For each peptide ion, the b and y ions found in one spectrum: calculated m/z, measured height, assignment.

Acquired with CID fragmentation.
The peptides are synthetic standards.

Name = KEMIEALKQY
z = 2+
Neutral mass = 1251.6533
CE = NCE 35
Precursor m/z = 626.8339
mass/charge & Intensity & ion \\
943.528 & 100 & b8 \\
815.433 & 69 & b7 \\
536.297 & 62 & b9++ \\
438.235 & 31 & y3 \\
1124.566 & 25 & y9 \\
751.398 & 24 & y6 \\
310.140 & 20 & y2 \\
995.523 & 20 & y8 \\
702.349 & 16 & b6 \\
502.269 & 16 & b4 \\
551.319 & 13 & y4 \\
864.483 & 12 & y7 \\
258.145 & 9 & b2 \\
389.185 & 6 & b3 \\
631.312 & 3 & b5 \\
1071.587 & 3 & b9 \\
562.786 & 2 & y9++ \\
182.081 & 2 & y1 \\
472.268 & 2 & b8++ \\
498.265 & 1 & y8++ \\
316.160 & 1 & b5++ \\
408.220 & 1 & b7++ \\
376.203 & 1 & y6++ \\

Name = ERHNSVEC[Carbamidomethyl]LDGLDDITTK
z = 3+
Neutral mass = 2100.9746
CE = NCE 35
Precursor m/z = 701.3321
mass/charge & Intensity & ion \\
692.346 & 100 & y6 \\
977.479 & 79 & y9 \\
862.452 & 76 & y8 \\
620.772 & 64 & b10++ \\
506.717 & 61 & b8++ \\
978.442 & 44 & b17++ \\
563.259 & 31 & b9++ \\
649.283 & 28 & b11++ \\
820.852 & 22 & b14++ \\
852.396 & 21 & b7 \\
723.353 & 18 & b6 \\
426.702 & 17 & b7++ \\
1090.563 & 16 & y10 \\
877.394 & 14 & b15++ \\
805.430 & 14 & y7 \\
349.208 & 14 & y3 \\
690.322 & 13 & y12++ \\
462.292 & 12 & y4 \\
908.923 & 11 & y16++ \\
1250.593 & 11 & y11 \\
577.319 & 9 & y5 \\
625.800 & 9 & y11++ \\
763.339 & 8 & b13++ \\
927.918 & 7 & b16++ \\
1379.636 & 5 & y12 \\
537.253 & 5 & b4 \\
840.393 & 4 & y15++ \\
489.243 & 4 & y9++ \\
624.285 & 4 & b5 \\
362.180 & 4 & b6++ \\
1012.427 & 4 & b8 \\
286.151 & 4 & b2 \\
312.646 & 4 & b5++ \\
545.785 & 4 & y10++ \\
248.160 & 3 & y2 \\
423.210 & 3 & b3 \\
1125.511 & 3 & b9 \\
269.130 & 2 & b4++ \\
289.163 & 2 & y5++ \\
403.219 & 1 & y7++ \\
739.856 & 1 & y13++ \\
1240.537 & 1 & b10 \\
1478.704 & 1 & y13 \\
1525.670 & 1 & b13 \\
1297.559 & 1 & b11 \\
431.729 & 1 & y8++ \\

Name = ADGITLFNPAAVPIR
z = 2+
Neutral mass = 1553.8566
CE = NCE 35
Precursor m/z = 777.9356
mass/charge & Intensity & ion \\
385.256 & 100 & y3 \\
984.562 & 99 & y9 \\
723.451 & 82 & y7 \\
1170.615 & 77 & b12 \\
837.494 & 72 & y8 \\
1198.694 & 47 & y11 \\
484.324 & 40 & y4 \\
1097.647 & 26 & y10 \\
832.420 & 22 & b8 \\
1071.547 & 21 & b11 \\
718.377 & 18 & b7 \\
571.309 & 16 & b6 \\
555.361 & 12 & y5 \\
357.177 & 5 & b4 \\
1000.510 & 5 & b10 \\
458.225 & 4 & b5 \\
626.398 & 4 & y6 \\
1380.752 & 4 & b14 \\
599.851 & 3 & y11++ \\
684.904 & 2 & y13++ \\
656.393 & 2 & y12++ \\
929.473 & 1 & b9 \\
244.093 & 1 & b3 \\
288.203 & 1 & y2 \\
492.785 & 1 & y9++ \\
362.229 & 1 & y7++ \\
1267.668 & 1 & b13 \\
742.417 & 1 & y14++ \\
549.327 & 1 & y10++ \\
419.251 & 1 & y8++ \\
1311.778 & 1 & y12 \\
1368.800 & 1 & y13 \\

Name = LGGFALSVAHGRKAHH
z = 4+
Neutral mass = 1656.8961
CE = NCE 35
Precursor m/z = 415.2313
mass/charge & Intensity & ion \\
515.611 & 100 & y15+++ \\
496.604 & 57 & y14+++ \\
550.297 & 30 & y10++ \\
606.839 & 12 & y11++ \\
367.200 & 9 & y10+++ \\
506.781 & 8 & y9++ \\
477.597 & 8 & y13+++ \\
428.574 & 8 & y12+++ \\
457.247 & 7 & y8++ \\
642.358 & 6 & y12++ \\
446.240 & 5 & b5 \\
171.113 & 4 & b2 \\
501.616 & 2 & b15+++ \\
156.077 & 2 & y1 \\
338.190 & 2 & y9+++ \\
404.895 & 2 & y11+++ \\
421.728 & 2 & y7++ \\
559.324 & 2 & b6 \\
305.167 & 2 & y8+++ \\
353.199 & 2 & y6++ \\
364.173 & 1 & y3 \\
375.203 & 1 & b4 \\
228.134 & 1 & b3 \\
389.552 & 1 & b12+++ \\
492.268 & 1 & y4 \\
705.390 & 1 & y6 \\
715.892 & 1 & y13++ \\
281.488 & 1 & y7+++ \\
646.356 & 1 & b7 \\
745.424 & 1 & b8 \\
293.136 & 1 & y2 \\
216.794 & 1 & y5+++ \\
455.930 & 1 & b14+++ \\
432.251 & 1 & b13+++ \\
648.369 & 1 & y5 \\
683.391 & 1 & b14++ \\
324.688 & 1 & y5++ \\
235.802 & 1 & y6+++ \\
147.071 & 1 & y2++ \\
842.449 & 1 & y7 \\
122.062 & 1 & y3+++ \\
182.590 & 1 & y3++ \\

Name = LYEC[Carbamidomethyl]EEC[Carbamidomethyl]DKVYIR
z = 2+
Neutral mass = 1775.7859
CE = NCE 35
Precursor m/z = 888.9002
mass/charge & Intensity & ion \\
678.430 & 100 & y5 \\
451.266 & 71 & y3 \\
832.358 & 66 & y12++ \\
1082.530 & 62 & y8 \\
750.827 & 56 & y11++ \\
953.487 & 51 & y7 \\
686.305 & 50 & y10++ \\
1326.534 & 46 & b10 \\
1211.573 & 39 & y9 \\
550.335 & 38 & y4 \\
1099.371 & 31 & b8 \\
1371.603 & 25 & y10 \\
793.457 & 23 & y6 \\
1500.646 & 18 & y11 \\
1602.682 & 17 & b12 \\
824.313 & 14 & b6 \\
1227.466 & 12 & b9 \\
1489.597 & 11 & b11 \\
695.271 & 9 & b5 \\
288.203 & 6 & y2 \\
277.155 & 6 & b2 \\
406.197 & 5 & b3 \\
984.344 & 5 & b7 \\
606.290 & 4 & y9++ \\
566.228 & 4 & b4 \\
541.769 & 3 & y8++ \\
477.247 & 2 & y7++ \\
614.236 & 2 & b9++ \\
745.302 & 1 & b11++ \\
1663.709 & 1 & y12 \\
801.844 & 1 & b12++ \\

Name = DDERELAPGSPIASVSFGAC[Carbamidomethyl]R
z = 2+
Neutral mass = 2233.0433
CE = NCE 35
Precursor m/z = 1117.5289
mass/charge & Intensity & ion \\
1002.502 & 100 & y19++ \\
1060.016 & 31 & y20++ \\
937.981 & 14 & y18++ \\
1405.689 & 14 & y14 \\
829.369 & 3 & b7 \\
1164.583 & 3 & y11 \\
1476.726 & 3 & y15 \\
1589.810 & 2 & y16 \\
1718.853 & 1 & y17 \\
697.309 & 1 & y6 \\
758.332 & 1 & b6 \\
883.409 & 1 & y8 \\
1070.475 & 1 & b10 \\
954.446 & 1 & y9 \\
1308.636 & 1 & y13 \\
645.247 & 1 & b5 \\
1251.615 & 1 & y12 \\
1280.612 & 1 & b12 \\
1067.530 & 1 & y10 \\
1351.649 & 1 & b13 \\
796.377 & 1 & y7 \\
1537.749 & 1 & b15 \\
983.443 & 1 & b9 \\
610.277 & 1 & y5 \\
516.205 & 1 & b4 \\
463.208 & 1 & y4 \\
1438.681 & 1 & b14 \\
703.348 & 1 & y14++ \\
1771.850 & 1 & b17 \\
1624.781 & 1 & b16 \\
1828.871 & 1 & b18 \\
926.421 & 1 & b8 \\
584.267 & 1 & b11++ \\
406.187 & 1 & y3 \\
1899.908 & 1 & b19 \\
1030.473 & 1 & b20++ \\
886.429 & 1 & b17++ \\
769.378 & 1 & b15++ \\
1167.528 & 1 & b11 \\
950.458 & 1 & b19++ \\
360.104 & 1 & b3 \\
626.311 & 1 & y12++ \\
676.328 & 1 & b13++ \\
795.409 & 1 & y16++ \\
534.269 & 1 & y10++ \\
335.150 & 1 & y2 \\
738.867 & 1 & y15++ \\
1874.954 & 1 & y18 \\

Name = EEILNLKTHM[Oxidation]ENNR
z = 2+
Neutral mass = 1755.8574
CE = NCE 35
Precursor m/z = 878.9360
mass/charge & Intensity & ion \\
917.389 & 100 & y7 \\
749.893 & 78 & y12++ \\
1045.484 & 69 & y8 \\
816.342 & 67 & y6 \\
814.415 & 32 & y13++ \\
1158.568 & 29 & y9 \\
693.351 & 27 & y11++ \\
1272.611 & 26 & y10 \\
679.283 & 26 & y5 \\
636.809 & 25 & y10++ \\
712.388 & 21 & b6 \\
941.530 & 20 & b8 \\
403.205 & 18 & y3 \\
532.247 & 18 & y4 \\
1078.589 & 15 & b9 \\
599.304 & 15 & b5 \\
372.177 & 11 & b3 \\
840.483 & 11 & b7 \\
1354.667 & 9 & b11 \\
1385.695 & 6 & y11 \\
1225.625 & 6 & b10 \\
579.788 & 5 & y9++ \\
485.261 & 5 & b4 \\
1582.753 & 4 & b13 \\
523.246 & 4 & y8++ \\
289.162 & 3 & y2 \\
259.092 & 3 & b2 \\
734.859 & 2 & b12++ \\
791.880 & 2 & b13++ \\
1468.710 & 2 & b12 \\
613.316 & 1 & b10++ \\
459.198 & 1 & y7++ \\
471.269 & 1 & b8++ \\
539.798 & 1 & b9++ \\
1498.779 & 1 & y12 \\

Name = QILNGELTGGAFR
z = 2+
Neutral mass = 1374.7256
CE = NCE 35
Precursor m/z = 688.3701
mass/charge & Intensity & ion \\
608.315 & 100 & y6 \\
507.267 & 97 & y5 \\
721.399 & 88 & y7 \\
1134.590 & 83 & y11 \\
1021.506 & 75 & y10 \\
907.463 & 64 & y9 \\
567.799 & 30 & y11++ \\
322.187 & 29 & y2 \\
450.246 & 29 & y4 \\
850.442 & 21 & y8 \\
655.341 & 21 & b6 \\
511.257 & 19 & y10++ \\
355.234 & 19 & b3 \\
242.150 & 13 & b2 \\
869.473 & 13 & b8 \\
393.224 & 13 & y3 \\
768.425 & 12 & b7 \\
469.277 & 11 & b4 \\
1201.621 & 9 & b12 \\
1054.553 & 9 & b11 \\
926.494 & 8 & b9 \\
624.341 & 7 & y12++ \\
526.298 & 5 & b5 \\
1247.674 & 4 & y12 \\
983.516 & 2 & b10 \\
361.203 & 2 & y7++ \\
454.235 & 1 & y9++ \\

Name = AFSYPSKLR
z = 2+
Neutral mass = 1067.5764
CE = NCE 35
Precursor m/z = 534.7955
mass/charge & Intensity & ion \\
600.383 & 100 & y5 \\
850.478 & 46 & y7 \\
425.743 & 36 & y7++ \\
763.446 & 17 & y6 \\
499.277 & 16 & y8++ \\
300.695 & 16 & y5++ \\
288.203 & 15 & y2 \\
306.145 & 14 & b3 \\
382.227 & 13 & y6++ \\
219.113 & 10 & b2 \\
503.330 & 5 & y4 \\
894.472 & 3 & b8 \\
175.119 & 2 & y1 \\
469.208 & 1 & b4 \\
781.388 & 1 & b7 \\
252.169 & 1 & y4++ \\
997.547 & 1 & y8 \\
566.261 & 1 & b5 \\
653.293 & 1 & b6 \\
391.198 & 1 & b7++ \\

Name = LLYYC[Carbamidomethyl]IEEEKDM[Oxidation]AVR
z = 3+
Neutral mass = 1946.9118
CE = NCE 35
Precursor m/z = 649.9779
mass/charge & Intensity & ion \\
861.379 & 100 & y13++ \\
779.847 & 18 & y12++ \\
698.316 & 7 & y11++ \\
917.921 & 6 & y14++ \\
227.175 & 4 & b2 \\
618.300 & 2 & y10++ \\
390.239 & 1 & b3 \\
561.758 & 1 & y9++ \\
345.224 & 1 & y3 \\
553.302 & 1 & b4 \\
497.237 & 1 & y8++ \\
607.287 & 1 & y5 \\
713.333 & 1 & b5 \\
432.716 & 1 & y7++ \\
887.407 & 1 & b14++ \\
368.195 & 1 & y6++ \\
728.837 & 1 & b11++ \\
826.417 & 1 & b6 \\
955.459 & 1 & b7 \\
864.424 & 1 & y7 \\
492.260 & 1 & y4 \\
735.382 & 1 & y6 \\
304.147 & 1 & y5++ \\
1213.545 & 1 & b9 \\
1084.502 & 1 & b8 \\
274.187 & 1 & y2 \\
993.467 & 1 & y8 \\
671.323 & 1 & b10++ \\
1235.594 & 1 & y10 \\
246.634 & 1 & y4++ \\

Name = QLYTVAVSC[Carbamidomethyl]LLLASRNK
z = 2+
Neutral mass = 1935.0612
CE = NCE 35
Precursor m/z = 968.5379
mass/charge & Intensity & ion \\
1161.641 & 100 & y10 \\
904.509 & 95 & y16++ \\
1331.746 & 78 & y12 \\
1260.709 & 49 & y11 \\
688.410 & 47 & y6 \\
847.967 & 46 & y15++ \\
575.326 & 37 & y5 \\
801.494 & 30 & y7 \\
895.485 & 27 & b16++ \\
504.289 & 26 & y4 \\
1074.609 & 24 & y9 \\
914.578 & 24 & y8 \\
766.435 & 23 & y14++ \\
1430.815 & 20 & y13 \\
1248.666 & 19 & b11 \\
775.435 & 11 & b7 \\
417.257 & 9 & y3 \\
838.464 & 9 & b15++ \\
666.377 & 8 & y12++ \\
862.467 & 8 & b8 \\
676.366 & 8 & b6 \\
1531.862 & 7 & y14 \\
506.261 & 6 & b4 \\
1135.582 & 6 & b10 \\
715.911 & 6 & y13++ \\
1432.787 & 6 & b13 \\
405.213 & 5 & b3 \\
630.858 & 5 & y11++ \\
1789.963 & 4 & b16 \\
1694.926 & 4 & y15 \\
1675.920 & 4 & b15 \\
1361.750 & 4 & b12 \\
605.329 & 3 & b5 \\
1808.010 & 3 & y16 \\
1022.498 & 2 & b9 \\
581.324 & 1 & y10++ \\

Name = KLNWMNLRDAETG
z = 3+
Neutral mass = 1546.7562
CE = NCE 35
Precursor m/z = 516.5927
mass/charge & Intensity & ion \\
686.346 & 100 & b11++ \\
736.869 & 89 & b12++ \\
492.194 & 61 & y5 \\
621.824 & 18 & b10++ \\
586.306 & 17 & b9++ \\
177.087 & 9 & y2 \\
528.792 & 7 & b8++ \\
450.742 & 4 & b7++ \\
787.392 & 4 & b6 \\
673.349 & 4 & b5 \\
648.295 & 2 & y6 \\
394.200 & 2 & b6++ \\
242.186 & 2 & b2 \\
306.130 & 2 & y3 \\
337.178 & 2 & b5++ \\
356.229 & 2 & b3 \\
710.338 & 2 & y12++ \\
653.796 & 2 & y11++ \\
875.422 & 1 & y8 \\
542.309 & 1 & b4 \\
438.215 & 1 & y8++ \\
503.735 & 1 & y9++ \\
381.193 & 1 & y7++ \\
761.379 & 1 & y7 \\
596.774 & 1 & y10++ \\
900.476 & 1 & b7 \\
1056.577 & 1 & b8 \\
1242.641 & 1 & b10 \\

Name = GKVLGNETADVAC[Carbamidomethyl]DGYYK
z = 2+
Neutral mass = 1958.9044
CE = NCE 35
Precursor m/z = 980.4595
mass/charge & Intensity & ion \\
876.356 & 100 & y7 \\
1562.643 & 93 & y14 \\
1262.536 & 83 & y11 \\
530.261 & 79 & y4 \\
1430.658 & 79 & b14 \\
1090.451 & 57 & y9 \\
1161.488 & 57 & y10 \\
1675.727 & 55 & y15 \\
1084.563 & 53 & b11 \\
805.319 & 46 & y6 \\
1505.621 & 30 & y13 \\
1391.578 & 29 & y12 \\
1155.600 & 26 & b12 \\
870.468 & 23 & b9 \\
1650.743 & 23 & b16 \\
645.288 & 20 & y5 \\
887.901 & 18 & y16++ \\
698.383 & 15 & b7 \\
1315.631 & 14 & b13 \\
985.495 & 14 & b10 \\
398.276 & 13 & b4 \\
907.407 & 13 & b17++ \\
799.431 & 12 & b8 \\
1774.795 & 11 & y16 \\
1813.806 & 10 & b17 \\
1487.679 & 10 & b15 \\
838.367 & 10 & y15++ \\
951.949 & 9 & y17++ \\
310.176 & 8 & y2 \\
455.298 & 6 & b5 \\
473.239 & 6 & y3 \\
744.343 & 5 & b15++ \\
569.341 & 4 & b6 \\
825.875 & 4 & b16++ \\
975.424 & 3 & y8 \\
715.833 & 3 & b14++ \\
658.319 & 2 & b13++ \\
581.248 & 2 & y10++ \\
696.293 & 2 & y12++ \\
753.314 & 2 & y13++ \\
285.192 & 2 & b3 \\
578.304 & 1 & b12++ \\
493.251 & 1 & b10++ \\